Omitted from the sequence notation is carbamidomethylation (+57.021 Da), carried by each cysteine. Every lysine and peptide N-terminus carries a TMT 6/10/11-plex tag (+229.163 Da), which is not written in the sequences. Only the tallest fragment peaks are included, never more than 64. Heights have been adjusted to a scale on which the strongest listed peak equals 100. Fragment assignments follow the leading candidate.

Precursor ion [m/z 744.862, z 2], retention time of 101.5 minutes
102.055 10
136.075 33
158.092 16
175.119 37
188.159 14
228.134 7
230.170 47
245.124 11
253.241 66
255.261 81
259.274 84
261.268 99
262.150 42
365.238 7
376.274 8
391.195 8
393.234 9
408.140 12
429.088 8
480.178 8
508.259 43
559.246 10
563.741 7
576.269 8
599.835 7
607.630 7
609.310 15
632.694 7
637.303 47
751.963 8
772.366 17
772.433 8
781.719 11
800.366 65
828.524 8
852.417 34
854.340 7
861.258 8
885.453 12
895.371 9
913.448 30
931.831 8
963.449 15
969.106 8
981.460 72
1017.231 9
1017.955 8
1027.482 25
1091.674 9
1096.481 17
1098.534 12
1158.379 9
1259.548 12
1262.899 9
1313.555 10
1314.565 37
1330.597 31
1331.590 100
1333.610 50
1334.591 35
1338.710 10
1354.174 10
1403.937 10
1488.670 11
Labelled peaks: 175.119 is y1 +R, 262.150 is y2 +S, 391.195 is y3 +E, 576.269 is y5 +NA, 852.417 is y7 +YL, 981.460 is y8 +E, 1096.481 is y9 +D, 393.234 is b1 +Y, 508.259 is b2 +D, 637.303 is b3 +E, 800.366 is b4 +Y, 913.448 is b5 +L, 1027.482 is b6 +N, 1098.534 is b7 +A, 158.092 is y1-17, 245.124 is y2-17, 559.246 is y5-17, 963.449 is y8-18, 365.238 is a1, 609.310 is a3, 772.366 is a4, 885.453 is a5, 408.140 is DEY internal, 102.055 is immonium E, 136.075 is immonium Y, 230.170 is tag ion
Proposed peptide: YDEYLNAESR - 99%
Molecular formula: C62[13C]4H98N15[15N]O23
Matched intensity: 44%
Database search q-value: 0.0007
Taxon: Mytilus galloprovincialis
Observed mass: 1487.709 Da
Residues whose order the peaks leave open: none

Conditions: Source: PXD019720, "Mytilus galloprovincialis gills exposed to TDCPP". The sample material stems from Mytilus galloprovincialis. Recorded for this sample: run type: fraction series; material: gills; mixed conditions: control, solvent control (acetone) and TDCPP 10 µg/L at 7 and 28 days; extract: high pH reversed-phase peptide fraction; fraction: fraction 1. Protein cleavage by trypsin. Run on LTQ Orbitrap Elite.